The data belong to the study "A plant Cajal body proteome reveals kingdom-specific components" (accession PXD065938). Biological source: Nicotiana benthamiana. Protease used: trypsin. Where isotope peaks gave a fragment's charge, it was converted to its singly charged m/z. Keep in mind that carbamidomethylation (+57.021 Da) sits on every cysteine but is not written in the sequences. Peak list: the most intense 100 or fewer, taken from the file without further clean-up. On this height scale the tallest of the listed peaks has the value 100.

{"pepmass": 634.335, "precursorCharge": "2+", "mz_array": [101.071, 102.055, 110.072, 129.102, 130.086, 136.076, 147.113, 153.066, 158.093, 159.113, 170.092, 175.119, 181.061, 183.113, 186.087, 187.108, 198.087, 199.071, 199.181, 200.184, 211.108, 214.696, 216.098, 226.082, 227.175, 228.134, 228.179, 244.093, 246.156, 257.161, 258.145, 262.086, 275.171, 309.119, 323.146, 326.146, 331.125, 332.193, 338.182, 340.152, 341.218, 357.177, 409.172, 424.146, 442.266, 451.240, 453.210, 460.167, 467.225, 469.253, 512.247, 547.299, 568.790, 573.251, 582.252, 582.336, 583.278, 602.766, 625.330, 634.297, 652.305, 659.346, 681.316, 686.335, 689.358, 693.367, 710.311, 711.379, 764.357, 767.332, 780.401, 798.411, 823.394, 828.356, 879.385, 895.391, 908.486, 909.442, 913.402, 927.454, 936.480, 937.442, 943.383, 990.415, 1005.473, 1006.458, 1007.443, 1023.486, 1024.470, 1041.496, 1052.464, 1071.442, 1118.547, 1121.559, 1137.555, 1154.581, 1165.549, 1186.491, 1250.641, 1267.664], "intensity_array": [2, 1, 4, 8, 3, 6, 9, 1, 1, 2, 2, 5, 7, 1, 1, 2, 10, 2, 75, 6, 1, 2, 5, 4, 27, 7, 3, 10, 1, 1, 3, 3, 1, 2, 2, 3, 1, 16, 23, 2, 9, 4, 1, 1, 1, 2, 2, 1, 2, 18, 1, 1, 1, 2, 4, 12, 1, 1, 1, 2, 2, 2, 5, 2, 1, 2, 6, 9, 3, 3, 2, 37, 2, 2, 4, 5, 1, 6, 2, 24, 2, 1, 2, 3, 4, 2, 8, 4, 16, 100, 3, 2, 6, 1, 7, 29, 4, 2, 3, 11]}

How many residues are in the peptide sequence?
11 residues long.

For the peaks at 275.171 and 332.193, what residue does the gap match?
They sit 57.022 apart, and that matches glycine (G) (residue mass 57.021).

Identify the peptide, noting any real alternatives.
{"ILNESELHGQK": 0.99}

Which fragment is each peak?
| m/z | ion |
|---|---|
| 147.113 | y1 |
| 275.171 | y2 |
| 332.193 | y3 |
| 469.253 | y4 |
| 582.336 | y5 |
| 711.379 | y6 |
| 798.411 | y7 |
| 927.454 | y8 |
| 1041.496 | y9 |
| 1154.581 | y10 |
| 227.175 | b2 |
| 341.218 | b3 |
| 686.335 | b6 |
| 936.480 | b8 |
| 1121.559 | b10 |
| 129.102 | y1-H2O |
| 130.086 | y1-NH3 |
| 257.161 | y2-H2O |
| 258.145 | y2-NH3 |
| 451.240 | y4-H2O |
| 693.367 | y6-H2O |
| 780.401 | y7-H2O |
| 909.442 | y8-H2O |
| 1023.486 | y9-H2O |
| 1024.470 | y9-NH3 |
| 512.247 | y9-H2O++ |
| 1137.555 | y10-NH3 |
| 568.790 | y10-H2O++ |
| 199.181 | a2 |
| 908.486 | a8 |
| 625.330 | precursor-H2O++ |
| 1267.664 | precursor |
| 158.093 | internal-GQ-CO |
| 186.087 | internal-GQ |
| 216.098 | internal-NE-CO |
| 226.082 | internal-NE-H2O |
| 228.134 | internal-LN |
| 244.093 | internal-NE |
| 323.146 | internal-HGQ |
| 331.125 | internal-NES |
| 357.177 | internal-LNE |
| 460.167 | internal-NESE |
| 467.225 | internal-SELH |
| 101.071 | imm Q |
| 102.055 | imm E |
| 110.072 | imm H |
| 200.184 | a2 M+1 |
| 228.179 | b2 M+1 |